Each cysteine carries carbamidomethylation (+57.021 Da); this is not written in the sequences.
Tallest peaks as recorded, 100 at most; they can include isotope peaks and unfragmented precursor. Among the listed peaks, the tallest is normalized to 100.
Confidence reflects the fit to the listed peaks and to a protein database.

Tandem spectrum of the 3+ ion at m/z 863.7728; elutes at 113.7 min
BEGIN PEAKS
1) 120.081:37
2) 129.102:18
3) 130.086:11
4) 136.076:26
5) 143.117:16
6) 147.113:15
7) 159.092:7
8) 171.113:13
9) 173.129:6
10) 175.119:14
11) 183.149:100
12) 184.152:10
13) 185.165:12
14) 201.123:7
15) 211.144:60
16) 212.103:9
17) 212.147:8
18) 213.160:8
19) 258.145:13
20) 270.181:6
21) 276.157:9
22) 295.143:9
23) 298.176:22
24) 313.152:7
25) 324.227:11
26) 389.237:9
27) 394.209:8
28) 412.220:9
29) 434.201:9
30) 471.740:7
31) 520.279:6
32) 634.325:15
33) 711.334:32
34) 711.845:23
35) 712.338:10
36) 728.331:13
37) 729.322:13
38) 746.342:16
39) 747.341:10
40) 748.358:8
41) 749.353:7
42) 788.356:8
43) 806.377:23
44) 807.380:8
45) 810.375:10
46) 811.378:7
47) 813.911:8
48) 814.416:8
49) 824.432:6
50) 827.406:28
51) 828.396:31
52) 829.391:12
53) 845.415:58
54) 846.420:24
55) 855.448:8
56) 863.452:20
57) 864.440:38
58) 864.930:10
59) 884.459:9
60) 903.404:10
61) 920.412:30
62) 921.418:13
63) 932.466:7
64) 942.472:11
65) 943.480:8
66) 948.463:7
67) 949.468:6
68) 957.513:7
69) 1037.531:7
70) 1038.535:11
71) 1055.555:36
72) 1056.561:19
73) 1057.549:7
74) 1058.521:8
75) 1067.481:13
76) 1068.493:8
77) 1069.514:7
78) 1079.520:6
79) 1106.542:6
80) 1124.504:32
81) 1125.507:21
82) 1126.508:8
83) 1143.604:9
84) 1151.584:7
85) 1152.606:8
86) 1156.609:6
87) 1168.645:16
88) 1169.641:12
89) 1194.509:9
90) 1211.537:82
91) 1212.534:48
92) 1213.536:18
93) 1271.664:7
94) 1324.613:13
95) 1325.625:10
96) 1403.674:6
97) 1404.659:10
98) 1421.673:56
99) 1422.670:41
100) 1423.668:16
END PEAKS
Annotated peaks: 120.081 [Imm-F]; 129.102 [a2]; 130.086 [y1-NH3]; 136.076 [Imm-Y]; 147.113 [y1]; 173.129 [internal TV-CO]; 183.149 [internal PI-CO]; 184.152 [internal PI-CO M+1]; 201.123 [internal TV]; 211.144 [internal PI]; 212.103 [internal NP]; 212.147 [internal PI M+1]; 258.145 [y2-H2O]; 276.157 [y2]; 298.176 [internal TVP]; 313.152 [internal PNT]; 324.227 [internal PII]; 389.237 [y3]; 412.220 [internal PNTV]; 434.201 [b4]; 520.279 [y4]; 634.325 [y5]; 711.334 [y13++]; 728.331 [b7-H2O]; 729.322 [b7-NH3]; 746.342 [b7]; 747.341 [b7 M+1]; 788.356 [y7-H2O]; 806.377 [y7]; 807.380 [y7 M+1]; 824.432 [y15++]; 827.406 [b8-H2O]; 828.396 [b8-NH3]; 845.415 [b8]; 846.420 [b8 M+1]; 903.404 [y8-NH3]; 920.412 [y8]; 921.418 [y8 M+1]; 942.472 [b9]; 943.480 [b9 M+1]; 1037.531 [b10-H2O]; 1038.535 [b10-NH3]; 1055.555 [b10]; 1056.561 [b10 M+1]; 1067.481 [y9]; 1068.493 [y9 M+1]; 1124.504 [y10]; 1125.507 [y10 M+1]; 1126.508 [y10 M+2]; 1168.645 [b11]; 1169.641 [b11 M+1]; 1194.509 [y11-NH3]; 1211.537 [y11]; 1212.534 [y11 M+1]; 1213.536 [y11 M+2]; 1324.613 [y12]; 1325.625 [y12 M+1]; 1403.674 [y13-H2O]; 1404.659 [y13-NH3]; 1421.673 [y13]; 1422.670 [y13 M+1]; 1423.668 [y13 M+2]
Interpretation: VGYNPNTVPIIPISGFNGDNMLEK, 99%
PTMs: none
Intensity explained: 77%
Bond coverage: 17 of 23
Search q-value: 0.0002

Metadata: The peptides come from proteins digested with trypsin. Acquisition instrument: Q Exactive HF.